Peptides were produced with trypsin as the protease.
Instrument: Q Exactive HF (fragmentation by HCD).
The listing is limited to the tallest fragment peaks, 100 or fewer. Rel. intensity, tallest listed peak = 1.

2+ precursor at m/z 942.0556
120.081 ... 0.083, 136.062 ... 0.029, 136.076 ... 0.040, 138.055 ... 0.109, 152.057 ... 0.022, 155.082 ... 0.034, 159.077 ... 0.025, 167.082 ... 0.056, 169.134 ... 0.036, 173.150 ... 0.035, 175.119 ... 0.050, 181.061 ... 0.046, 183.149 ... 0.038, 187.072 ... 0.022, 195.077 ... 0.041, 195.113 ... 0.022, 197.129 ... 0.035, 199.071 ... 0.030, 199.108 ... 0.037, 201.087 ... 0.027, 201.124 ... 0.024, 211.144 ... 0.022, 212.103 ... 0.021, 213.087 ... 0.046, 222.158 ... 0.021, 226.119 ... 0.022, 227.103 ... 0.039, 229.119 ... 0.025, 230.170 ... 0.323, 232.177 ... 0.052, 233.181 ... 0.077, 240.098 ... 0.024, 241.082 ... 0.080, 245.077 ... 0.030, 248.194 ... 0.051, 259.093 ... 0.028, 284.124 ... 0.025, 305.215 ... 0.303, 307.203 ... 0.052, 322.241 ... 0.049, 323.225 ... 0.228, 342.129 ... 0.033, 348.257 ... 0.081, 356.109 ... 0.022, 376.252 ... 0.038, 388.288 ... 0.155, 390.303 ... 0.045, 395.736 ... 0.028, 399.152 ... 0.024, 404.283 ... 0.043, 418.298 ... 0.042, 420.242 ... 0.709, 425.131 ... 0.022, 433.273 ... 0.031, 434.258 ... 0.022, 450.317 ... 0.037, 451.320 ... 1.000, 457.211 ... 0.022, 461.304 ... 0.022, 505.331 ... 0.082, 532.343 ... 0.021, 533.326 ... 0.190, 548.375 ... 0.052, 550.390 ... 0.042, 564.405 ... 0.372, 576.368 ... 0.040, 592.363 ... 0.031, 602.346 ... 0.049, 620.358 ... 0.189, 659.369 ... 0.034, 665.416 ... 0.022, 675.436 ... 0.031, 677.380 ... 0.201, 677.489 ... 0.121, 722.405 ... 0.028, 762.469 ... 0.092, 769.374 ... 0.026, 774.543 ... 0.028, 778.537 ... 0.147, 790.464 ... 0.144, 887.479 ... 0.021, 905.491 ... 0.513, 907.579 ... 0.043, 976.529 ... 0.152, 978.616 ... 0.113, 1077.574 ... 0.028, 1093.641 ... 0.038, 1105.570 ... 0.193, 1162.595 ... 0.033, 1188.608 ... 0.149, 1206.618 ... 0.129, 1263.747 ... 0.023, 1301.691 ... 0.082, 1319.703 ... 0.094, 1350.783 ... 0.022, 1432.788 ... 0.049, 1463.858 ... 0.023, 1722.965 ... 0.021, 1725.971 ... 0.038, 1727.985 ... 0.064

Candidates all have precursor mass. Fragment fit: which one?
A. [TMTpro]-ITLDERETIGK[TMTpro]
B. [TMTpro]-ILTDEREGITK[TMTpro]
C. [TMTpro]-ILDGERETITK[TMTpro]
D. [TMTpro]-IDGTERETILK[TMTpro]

Answer: D ([TMTpro]-IDGTERETILK[TMTpro]). b and y ions matched in the spectrum: 3 for A, 3 for B, 3 for C and 14 for D.

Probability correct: 99%
Identified fragments: 305.215: tag ion | 390.303: a1 | 418.298: b1 | 451.320: y1 | 505.331: a2 | 532.343: y6^2 | 533.326: b2 | 564.405: y2 | 677.489: y3 | 778.537: y4 | 907.579: y5 | 976.529: b6 | 1105.570: b7 | 1188.608: b8-H2O | 1206.618: b8 | 1301.691: b9-H2O | 1319.703: b9 | 1350.783: y9 | 1432.788: b10